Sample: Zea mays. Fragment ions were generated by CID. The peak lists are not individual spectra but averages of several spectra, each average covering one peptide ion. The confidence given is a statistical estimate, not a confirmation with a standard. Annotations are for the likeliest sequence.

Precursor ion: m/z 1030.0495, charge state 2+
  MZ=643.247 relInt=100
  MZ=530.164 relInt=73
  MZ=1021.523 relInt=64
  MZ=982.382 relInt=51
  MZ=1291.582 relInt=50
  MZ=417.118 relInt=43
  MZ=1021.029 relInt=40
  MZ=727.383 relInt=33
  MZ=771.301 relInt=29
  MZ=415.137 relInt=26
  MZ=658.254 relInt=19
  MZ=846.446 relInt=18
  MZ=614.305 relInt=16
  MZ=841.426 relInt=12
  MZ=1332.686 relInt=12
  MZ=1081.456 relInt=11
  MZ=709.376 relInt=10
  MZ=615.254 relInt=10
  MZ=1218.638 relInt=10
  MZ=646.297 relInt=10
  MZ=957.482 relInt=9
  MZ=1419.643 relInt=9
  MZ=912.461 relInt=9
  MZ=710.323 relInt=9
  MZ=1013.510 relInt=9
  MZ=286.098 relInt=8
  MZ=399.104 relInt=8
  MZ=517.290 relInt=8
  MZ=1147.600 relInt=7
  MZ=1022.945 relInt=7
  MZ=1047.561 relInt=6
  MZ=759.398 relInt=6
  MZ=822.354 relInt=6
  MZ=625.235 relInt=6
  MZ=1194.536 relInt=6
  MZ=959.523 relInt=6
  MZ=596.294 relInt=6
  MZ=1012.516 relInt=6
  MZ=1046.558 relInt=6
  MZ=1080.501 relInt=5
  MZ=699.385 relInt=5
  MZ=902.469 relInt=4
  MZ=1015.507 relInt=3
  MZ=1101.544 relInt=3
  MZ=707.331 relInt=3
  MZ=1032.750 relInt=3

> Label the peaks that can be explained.
ion	m/z
y4	517.290
y7 +SLE	846.446
y8 +I	959.523
y9 +S	1046.558
y10 +T	1147.600
y11 +A	1218.638
y12 +N	1332.686
b5	614.305
b6 +I	727.383
b7 +N	841.426
b8 +A	912.461
b9 +T	1013.510
b5-18	596.294
b6-18	709.376
a6	699.385
p-18^2+	1021.029
p-17^2+	1021.523
y9 M+1	1047.561

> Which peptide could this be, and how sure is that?
EKENLINATSISLEQLEK (confidence 99%)

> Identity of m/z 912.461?
The ion observed at m/z 912.461 is b8. It represents the first 8 residues (EKENLINA), charge 1+.

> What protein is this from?
ATP synthase subunit b, chloroplastic (atpF, P48186), residues 106 to 123.

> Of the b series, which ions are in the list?
b5, b6, b7, b8 and b9.